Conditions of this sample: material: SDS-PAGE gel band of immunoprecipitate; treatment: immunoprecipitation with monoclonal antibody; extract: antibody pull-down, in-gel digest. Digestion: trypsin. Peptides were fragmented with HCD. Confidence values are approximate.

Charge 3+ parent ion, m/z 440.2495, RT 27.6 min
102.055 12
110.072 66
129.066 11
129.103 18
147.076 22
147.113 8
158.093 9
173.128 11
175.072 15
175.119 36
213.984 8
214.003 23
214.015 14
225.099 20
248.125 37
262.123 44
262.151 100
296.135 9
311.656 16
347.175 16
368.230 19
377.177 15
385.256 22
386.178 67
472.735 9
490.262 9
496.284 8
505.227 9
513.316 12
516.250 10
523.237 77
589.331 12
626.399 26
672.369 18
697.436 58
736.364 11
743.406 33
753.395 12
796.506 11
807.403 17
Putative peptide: RGGDHVALQPLR (confident)
Monoisotopic mass: 1317.7266 Da | Matched intensity: 52% | Bonds covered: 7 of 11 | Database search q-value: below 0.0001 | From protein: Palmitoyltransferase ZDHHC8 (ZDHHC8, Q9ULC8) | Location: 441-452 | Species: Homo sapiens | Observed mass: 1317.727 Da
Annotated peaks: 110.072 -> immonium H | 158.093 -> y1-NH3 | 175.119 -> y1 | 262.123 -> b5++ | 311.656 -> b6++ | 347.175 -> b7++ | 368.230 -> y3-NH3 | 385.256 -> y3 | 386.178 -> b4 | 496.284 -> y4-NH3 | 505.227 -> b5-H2O | 513.316 -> y4 | 523.237 -> b5 | 626.399 -> y5 | 697.436 -> y6 | 796.506 -> y7
Likely co-fragmented peptide: SSLSHAM(ox)VIDSR/3 at m/z 440.22, with 175.072 -> b2 | 262.151 -> y2 | 377.177 -> y3 | 490.262 -> y4 | 589.331 -> y5 | 736.364 -> y6 | 807.403 -> y7